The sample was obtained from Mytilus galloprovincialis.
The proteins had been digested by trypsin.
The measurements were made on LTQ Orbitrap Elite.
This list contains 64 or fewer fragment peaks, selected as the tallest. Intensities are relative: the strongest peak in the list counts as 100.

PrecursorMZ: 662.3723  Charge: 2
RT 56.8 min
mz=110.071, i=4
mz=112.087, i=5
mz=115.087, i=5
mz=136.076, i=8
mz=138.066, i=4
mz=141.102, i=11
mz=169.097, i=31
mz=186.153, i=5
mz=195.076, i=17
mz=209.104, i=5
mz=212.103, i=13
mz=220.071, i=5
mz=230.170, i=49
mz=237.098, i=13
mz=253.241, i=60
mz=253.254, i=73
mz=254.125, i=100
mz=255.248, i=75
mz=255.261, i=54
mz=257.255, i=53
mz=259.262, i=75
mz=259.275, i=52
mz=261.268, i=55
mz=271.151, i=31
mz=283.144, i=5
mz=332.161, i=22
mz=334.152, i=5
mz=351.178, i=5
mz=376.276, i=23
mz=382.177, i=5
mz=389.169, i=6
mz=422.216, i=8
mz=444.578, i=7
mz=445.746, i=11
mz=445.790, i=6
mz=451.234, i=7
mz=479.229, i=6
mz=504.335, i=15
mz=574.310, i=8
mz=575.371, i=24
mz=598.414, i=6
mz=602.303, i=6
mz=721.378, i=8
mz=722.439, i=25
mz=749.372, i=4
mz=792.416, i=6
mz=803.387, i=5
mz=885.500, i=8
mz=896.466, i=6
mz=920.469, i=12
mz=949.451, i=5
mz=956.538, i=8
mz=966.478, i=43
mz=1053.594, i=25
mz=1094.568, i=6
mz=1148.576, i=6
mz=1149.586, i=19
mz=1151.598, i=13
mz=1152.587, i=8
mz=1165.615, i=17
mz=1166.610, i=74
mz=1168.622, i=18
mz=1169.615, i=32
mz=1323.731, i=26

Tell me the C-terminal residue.
K (lysine).

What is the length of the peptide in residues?
Its length is 9 residues.

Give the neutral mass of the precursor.
1322.730 Da, the result of (m/z minus 1.00728) times 2.

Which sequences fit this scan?
NRPAYFAQK[+229.1629] [0.99]

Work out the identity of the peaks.
y1 +K[+229.1629]: 376.276
y2 +Q: 504.335
y3 +A: 575.371
y4 +F: 722.439
y5 +Y: 885.500
y6 +A: 956.538
y7 +P: 1053.594
b2 +NR: 271.151
b5 +PAY: 602.303
b6 +F: 749.372
b2-NH3: 254.125
b3-NH3: 351.178
b4-NH3: 422.216
b7-NH3: 803.387
a5: 574.310
a6: 721.378
parent: 1323.731
internal PAY: 332.161
internal AYF: 382.177
internal PAYF: 479.229
imm(R-NH3): 112.087
imm(Y): 136.076
tag ion: 230.170